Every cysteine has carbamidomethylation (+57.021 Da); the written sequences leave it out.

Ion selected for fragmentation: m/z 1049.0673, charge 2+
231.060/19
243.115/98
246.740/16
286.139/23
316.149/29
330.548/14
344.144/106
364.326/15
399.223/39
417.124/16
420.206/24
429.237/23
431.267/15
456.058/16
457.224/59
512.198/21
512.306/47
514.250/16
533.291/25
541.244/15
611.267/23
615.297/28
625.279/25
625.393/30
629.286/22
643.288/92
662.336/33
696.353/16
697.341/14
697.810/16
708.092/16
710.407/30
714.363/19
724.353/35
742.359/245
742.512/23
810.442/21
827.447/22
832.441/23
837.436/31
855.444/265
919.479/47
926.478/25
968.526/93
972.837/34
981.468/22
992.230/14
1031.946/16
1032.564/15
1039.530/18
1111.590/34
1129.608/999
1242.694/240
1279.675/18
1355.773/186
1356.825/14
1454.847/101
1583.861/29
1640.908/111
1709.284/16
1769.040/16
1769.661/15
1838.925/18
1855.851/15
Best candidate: DDIIGEVLIPLSGIELSEGK 99%
Mods: none
Elemental formula: C93H157N21O33
Calculated monoisotopic mass: 2096.1253 Da
Share of listed intensity explained: 81%
Backbone bonds with an ion: 14 of 19
Residues the ladder does not order: G13-I14, S17-K20
Peak labels: 231.060 is b(2), 286.139 is int(GEV), 316.149 is a(3), 344.144 is b(3), 399.223 is int(DIIG), 420.206 is y(4), 429.237 is a(4), 457.224 is b(4), 514.250 is b(5), 533.291 is y(5), 615.297 is a(6), 625.279 is b(6)-H2O, 643.288 is b(6), 662.336 is y(6), 714.363 is a(7), 724.353 is b(7)-H2O, 742.359 is b(7), 827.447 is a(8), 832.441 is y(8), 837.436 is b(8)-H2O, 855.444 is b(8), 919.479 is y(9), 968.526 is b(9), 1032.564 is y(10), 1111.590 is y(11)-H2O, 1129.608 is y(11), 1242.694 is y(12), 1355.773 is y(13), 1454.847 is y(14), 1583.861 is y(15), 1640.908 is y(16)

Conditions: The fragments were produced by HCD. These are synthetic peptides, not a digest.